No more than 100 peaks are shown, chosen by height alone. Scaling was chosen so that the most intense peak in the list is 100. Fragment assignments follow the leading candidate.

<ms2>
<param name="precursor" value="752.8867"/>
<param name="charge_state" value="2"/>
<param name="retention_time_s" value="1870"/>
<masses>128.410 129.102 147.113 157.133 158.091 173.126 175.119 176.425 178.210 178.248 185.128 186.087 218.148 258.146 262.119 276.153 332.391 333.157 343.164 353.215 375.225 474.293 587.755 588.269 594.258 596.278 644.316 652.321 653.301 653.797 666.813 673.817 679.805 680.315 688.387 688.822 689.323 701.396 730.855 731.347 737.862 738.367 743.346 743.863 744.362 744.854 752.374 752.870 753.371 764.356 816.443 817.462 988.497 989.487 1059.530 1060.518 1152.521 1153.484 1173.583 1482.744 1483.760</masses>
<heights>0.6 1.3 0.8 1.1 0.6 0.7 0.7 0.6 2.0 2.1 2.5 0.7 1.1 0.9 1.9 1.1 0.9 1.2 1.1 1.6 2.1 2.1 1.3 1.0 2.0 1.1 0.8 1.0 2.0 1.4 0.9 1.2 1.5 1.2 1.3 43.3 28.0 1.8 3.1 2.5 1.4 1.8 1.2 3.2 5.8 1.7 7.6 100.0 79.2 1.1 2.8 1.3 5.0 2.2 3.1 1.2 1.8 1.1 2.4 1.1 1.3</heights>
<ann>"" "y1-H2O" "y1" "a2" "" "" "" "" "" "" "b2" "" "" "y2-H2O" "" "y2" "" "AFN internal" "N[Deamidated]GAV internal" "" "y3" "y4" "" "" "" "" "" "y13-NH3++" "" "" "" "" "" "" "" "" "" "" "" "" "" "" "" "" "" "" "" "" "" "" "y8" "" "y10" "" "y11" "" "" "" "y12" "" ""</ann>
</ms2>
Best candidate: IAFNAGDN[Deamidated]GAVVVEK - 90%
Modified residues: deamidation on N8 | Formula: C66H105N17O23 | Error: +1.3 ppm | Explained intensity: 8% | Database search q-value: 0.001 | Residues whose order the peaks leave open: I1-A2, G6-D7, N8-V11

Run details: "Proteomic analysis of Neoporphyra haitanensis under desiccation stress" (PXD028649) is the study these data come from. Biological source: Pyropia haitanensis. The protease here was trypsin. MS/MS on Orbitrap Fusion Lumos, fragmentation by HCD.